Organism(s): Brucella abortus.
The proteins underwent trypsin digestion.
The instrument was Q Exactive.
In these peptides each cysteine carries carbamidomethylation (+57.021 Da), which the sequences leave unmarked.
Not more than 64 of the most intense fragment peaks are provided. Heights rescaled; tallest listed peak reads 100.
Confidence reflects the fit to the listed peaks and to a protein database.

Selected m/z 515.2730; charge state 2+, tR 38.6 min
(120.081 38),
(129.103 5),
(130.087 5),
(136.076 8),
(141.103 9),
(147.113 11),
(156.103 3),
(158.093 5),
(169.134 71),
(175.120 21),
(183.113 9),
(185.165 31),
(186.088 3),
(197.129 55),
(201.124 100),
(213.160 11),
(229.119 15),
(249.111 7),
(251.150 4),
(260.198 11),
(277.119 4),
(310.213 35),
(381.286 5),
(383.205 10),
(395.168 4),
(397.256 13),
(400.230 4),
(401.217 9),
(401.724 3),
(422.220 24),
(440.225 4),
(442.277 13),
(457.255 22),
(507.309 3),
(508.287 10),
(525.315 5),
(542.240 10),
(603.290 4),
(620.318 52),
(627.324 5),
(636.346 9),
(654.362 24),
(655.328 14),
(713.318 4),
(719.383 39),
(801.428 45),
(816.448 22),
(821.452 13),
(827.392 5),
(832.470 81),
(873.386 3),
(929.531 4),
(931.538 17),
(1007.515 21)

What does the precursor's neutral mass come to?
By the relation M = (m/z − 1.00728) × 2, M is 1028.531 Da.

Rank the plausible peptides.
#1 DLFEQHLK - 0.99

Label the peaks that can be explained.
| m/z | ion |
|---|---|
| 201.124 | a2 |
| 801.428 | y6 |
| 120.081 | Imm-F |
| 654.362 | y5 |
| 229.119 | b2 |
| 397.256 | y3 |
| 147.113 | y1 |
| 260.198 | y2 |
| 508.287 | y4-NH3 |
| 542.240 | int FEQH |
| 401.217 | y6²⁺ |
| 636.346 | y5-H2O |
| 129.103 | y1-H2O |
| 525.315 | y4 |
| 130.087 | y1-NH3 |
| 395.168 | int EQH |

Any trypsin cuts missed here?
The peptide contains none.

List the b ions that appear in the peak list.
b2.

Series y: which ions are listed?
y1, y2, y3, y4, y5 and y6.

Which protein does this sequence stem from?
TIGR02453 family protein (BruAb1_1414, Q57C90), residues 32 to 39.